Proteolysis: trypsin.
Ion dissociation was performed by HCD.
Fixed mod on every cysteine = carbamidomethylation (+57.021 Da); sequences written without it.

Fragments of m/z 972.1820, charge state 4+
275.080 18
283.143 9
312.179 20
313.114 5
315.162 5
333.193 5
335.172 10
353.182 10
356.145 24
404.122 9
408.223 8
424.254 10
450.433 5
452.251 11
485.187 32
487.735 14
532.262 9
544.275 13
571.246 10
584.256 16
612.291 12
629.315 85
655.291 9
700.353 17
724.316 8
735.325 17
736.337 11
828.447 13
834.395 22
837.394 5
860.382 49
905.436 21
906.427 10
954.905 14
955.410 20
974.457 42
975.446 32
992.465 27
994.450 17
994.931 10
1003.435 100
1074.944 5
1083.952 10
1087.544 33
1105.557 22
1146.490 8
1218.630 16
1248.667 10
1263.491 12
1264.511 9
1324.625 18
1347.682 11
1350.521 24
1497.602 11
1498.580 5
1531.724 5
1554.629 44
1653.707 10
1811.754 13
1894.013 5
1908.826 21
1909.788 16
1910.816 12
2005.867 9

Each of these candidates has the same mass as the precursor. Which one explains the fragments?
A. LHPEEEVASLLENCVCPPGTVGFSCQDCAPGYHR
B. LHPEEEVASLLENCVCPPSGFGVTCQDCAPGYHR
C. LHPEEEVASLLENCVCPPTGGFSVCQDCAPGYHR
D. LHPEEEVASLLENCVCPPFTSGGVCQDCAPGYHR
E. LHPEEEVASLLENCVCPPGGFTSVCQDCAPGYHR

A
Matched b and y fragment ions: 23 for A, 20 for B, 21 for C, 20 for D and 20 for E.

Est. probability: 0.99
What each peak is:
312.18 y_2
532.26 y_4
629.32 y_5
315.16 y_5(2+)
700.35 y_6
860.38 y_7
1263.49 y_10
1350.52 y_11
1497.60 y_12
1554.63 y_13
1653.71 y_14
1811.75 y_16
1908.83 y_17
954.91 y_17(2+)
2005.87 y_18
1003.44 y_18(2+)
735.33 b_6
834.40 b_7
905.44 b_8
992.47 b_9
1105.56 b_10
1218.63 b_11
1347.68 b_12
612.29 y_5-NH3
994.93 y_18-NH3(2+)
1074.94 y_19-NH3(2+)
974.46 b_9-H2O
487.74 b_9-H2O(2+)
1087.54 b_10-H2O
544.28 b_10-H2O(2+)
275.08 internal-NC
353.18 internal-PPGT
356.15 internal-PEE
404.12 internal-ENC
452.25 internal-PPGTV
485.19 internal-PEEE
584.26 internal-PEEEV
655.29 internal-PEEEVA
955.41 y_17(2+)+i